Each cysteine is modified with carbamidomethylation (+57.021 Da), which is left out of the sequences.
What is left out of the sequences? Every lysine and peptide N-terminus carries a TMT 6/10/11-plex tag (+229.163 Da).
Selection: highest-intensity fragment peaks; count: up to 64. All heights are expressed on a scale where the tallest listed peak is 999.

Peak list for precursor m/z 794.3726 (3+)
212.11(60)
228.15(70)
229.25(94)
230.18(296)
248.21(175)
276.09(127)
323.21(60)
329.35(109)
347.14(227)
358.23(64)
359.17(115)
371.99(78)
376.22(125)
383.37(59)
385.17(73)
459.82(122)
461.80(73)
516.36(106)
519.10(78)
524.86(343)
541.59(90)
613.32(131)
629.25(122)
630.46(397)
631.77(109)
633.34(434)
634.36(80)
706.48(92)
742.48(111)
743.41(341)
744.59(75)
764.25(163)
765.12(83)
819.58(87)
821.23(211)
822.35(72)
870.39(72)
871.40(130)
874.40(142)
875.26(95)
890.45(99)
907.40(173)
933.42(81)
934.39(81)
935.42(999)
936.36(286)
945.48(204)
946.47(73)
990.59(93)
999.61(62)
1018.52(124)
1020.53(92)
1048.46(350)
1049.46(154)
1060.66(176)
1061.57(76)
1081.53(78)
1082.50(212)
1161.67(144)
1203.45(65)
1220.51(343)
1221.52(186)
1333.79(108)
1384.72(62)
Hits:
* ECNMGNLICDAMINNNLR - high, 99%
Mods: only the fixed ones
Theoretical neutral mass: 2380.0959 Da
Precursor error: +0.0 ppm
Intensity explained: 66%
Bond coverage: 15 of 17
Order not fixed by the main ion series: N16-R18
Identified fragments: 516.36 (y4) | 630.46 (y5 +N) | 743.41 (y6 +I) | 874.40 (y7 +M) | 945.48 (y8 +A) | 1060.66 (y9 +D) | 1220.51 (y10 +C) | 1333.79 (y11 +I) | 359.17 (b1 +E) | 519.10 (b2 +C) | 633.34 (b3 +N) | 764.25 (b4 +M) | 821.23 (b5 +G) | 935.42 (b6 +N) | 1048.46 (b7 +L) | 524.86 (b7^2) | 1161.67 (b8 +I) | 933.42 (b14^2) | 990.59 (b15^2 +N) | 385.17 (y3-NH3) | 613.32 (y5-NH3) | 1203.45 (y10-NH3) | 907.40 (a6) | 1020.53 (a7) | 634.36 (b3 13C) | 744.59 (y6 13C) | 765.12 (b4 13C) | 822.35 (b5 13C) | 936.36 (b6 13C) | 946.47 (y8 13C) | 1049.46 (b7 13C) | 1061.57 (y9 13C) | 1221.52 (y10 13C)

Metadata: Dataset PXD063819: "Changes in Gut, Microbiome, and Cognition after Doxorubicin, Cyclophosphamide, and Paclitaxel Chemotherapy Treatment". Sample: Mus musculus. Digested with trypsin. Instrument | Orbitrap Eclipse. Fragment m/z values are accurate only to about 0.5.